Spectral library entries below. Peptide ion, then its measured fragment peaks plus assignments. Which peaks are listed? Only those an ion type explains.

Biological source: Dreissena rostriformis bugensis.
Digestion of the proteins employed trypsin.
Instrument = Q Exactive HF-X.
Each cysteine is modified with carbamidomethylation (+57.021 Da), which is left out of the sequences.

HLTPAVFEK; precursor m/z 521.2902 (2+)
110.0715|1000 = immonium H
251.1499|933 = b(2)
223.1554|784 = a(2)
120.0809|576 = immonium F
129.1022|503 = y(1)-18
147.1127|412 = y(1)
423.2240|351 = y(3)
791.4285|326 = y(7)
690.3799|307 = y(6)
352.1970|283 = b(3)
258.1446|232 = y(2)-18
619.3594|221 = b(6)
130.0862|213 = y(1)-17
268.1660|157 = internal-PAV
270.1448|149 = internal-TPA
Conf.: near certain, 99%

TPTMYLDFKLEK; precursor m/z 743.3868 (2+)
129.1022|1000 = y(1)-18
120.0809|782 = immonium F
136.0759|726 = immonium Y
147.1129|622 = y(1)
171.1124|535 = a(2)
199.1083|432 = b(2)
892.5043|339 = y(7)
1055.5621|338 = y(8)
130.0861|330 = y(1)-17
664.4005|284 = y(5)
181.0973|278 = b(2)-18
282.1448|274 = b(3)-18
779.4224|268 = y(6)
1186.6106|264 = y(9)
1287.6534|248 = y(10)
102.0552|227 = immonium E
Conf.: near certain, 99%

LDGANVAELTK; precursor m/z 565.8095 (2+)
129.1024|1000 = y(1)-18
102.0554|465 = immonium E
147.1129|339 = y(1)
201.1241|312 = a(2)
130.0865|256 = y(1)-17
343.2359|235 = y(3)-18
229.1184|218 = b(2)
561.3249|176 = y(5)
258.1447|167 = a(3)
1017.5245|160 = y(10)
774.4389|154 = y(7)
286.1392|135 = b(3)
902.5032|127 = y(9)
Conf.: very likely, 90%